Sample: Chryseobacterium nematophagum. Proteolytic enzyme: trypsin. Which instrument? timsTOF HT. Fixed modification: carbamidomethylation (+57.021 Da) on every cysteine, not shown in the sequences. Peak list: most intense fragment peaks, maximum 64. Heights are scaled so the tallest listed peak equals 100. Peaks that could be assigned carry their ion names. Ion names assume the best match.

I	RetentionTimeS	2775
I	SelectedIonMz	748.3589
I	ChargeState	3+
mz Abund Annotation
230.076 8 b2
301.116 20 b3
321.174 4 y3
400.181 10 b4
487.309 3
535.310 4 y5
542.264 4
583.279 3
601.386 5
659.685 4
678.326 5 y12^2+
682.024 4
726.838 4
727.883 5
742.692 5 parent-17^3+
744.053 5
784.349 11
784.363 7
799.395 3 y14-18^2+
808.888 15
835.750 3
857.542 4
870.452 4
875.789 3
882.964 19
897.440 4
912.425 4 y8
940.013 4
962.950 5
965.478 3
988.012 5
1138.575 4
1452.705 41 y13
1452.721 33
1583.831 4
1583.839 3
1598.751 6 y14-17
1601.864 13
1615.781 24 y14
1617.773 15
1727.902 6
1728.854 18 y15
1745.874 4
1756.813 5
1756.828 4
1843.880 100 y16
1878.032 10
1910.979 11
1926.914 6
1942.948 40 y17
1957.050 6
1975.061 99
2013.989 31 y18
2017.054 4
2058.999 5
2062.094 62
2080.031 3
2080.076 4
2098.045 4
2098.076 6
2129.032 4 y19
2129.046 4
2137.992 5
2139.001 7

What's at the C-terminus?
Lysine, K.

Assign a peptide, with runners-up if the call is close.
NDAVDIYPSQ[Deamidated]VKDMMTISSK [strong, 90%]